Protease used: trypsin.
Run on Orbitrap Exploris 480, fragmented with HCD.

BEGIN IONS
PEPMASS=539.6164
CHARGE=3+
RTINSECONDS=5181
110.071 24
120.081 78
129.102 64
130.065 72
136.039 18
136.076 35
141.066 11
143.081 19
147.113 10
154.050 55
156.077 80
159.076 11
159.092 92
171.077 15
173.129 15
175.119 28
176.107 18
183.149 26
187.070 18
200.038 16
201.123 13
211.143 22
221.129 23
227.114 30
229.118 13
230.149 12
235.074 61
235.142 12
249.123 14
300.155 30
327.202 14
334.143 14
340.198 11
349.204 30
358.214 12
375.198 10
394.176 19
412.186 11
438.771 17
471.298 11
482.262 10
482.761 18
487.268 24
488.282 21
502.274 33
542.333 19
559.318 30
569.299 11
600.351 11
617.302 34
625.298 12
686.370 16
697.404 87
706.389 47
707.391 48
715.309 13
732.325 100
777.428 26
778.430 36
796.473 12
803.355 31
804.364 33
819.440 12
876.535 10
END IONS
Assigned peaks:
| m/z | ion |
|---|---|
| 697.404 | y6 |
| 156.077 | y1 |
| 120.081 | immonium F |
| 235.074 | b2 |
| 803.355 | b7-H2O |
| 349.204 | y6++ |
| 227.114 | y2 |
| 110.071 | immonium H |
| 487.268 | y4 |
| 542.333 | internal PLFLA |
| 171.077 | b2-CH4SO |
| 334.143 | b3 |
| 358.214 | internal PLF |
| 796.473 | y7 |
| 600.351 | y5 |
| 471.298 | internal PLFL |
| 340.198 | y3 |
Top candidate: SM(ox)VEETKVPLFLAH
Estimated confidence: confident
Could also be: -
Elemental formula: C73H117N17O22S; Share of listed intensity explained: 31%; Cleavages seen: 9 of 13; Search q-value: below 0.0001; Neutral mass: 1615.827 Da; Order taken from the database: S1-M2, E4-K7
Apparently also in the isolation window: ADLAFAIAER (2+, m/z 538.79): y1 175.119, b2 187.070, b3 300.155, y3 375.198, y4 488.282, y5 559.318, y6 706.389, y7 777.428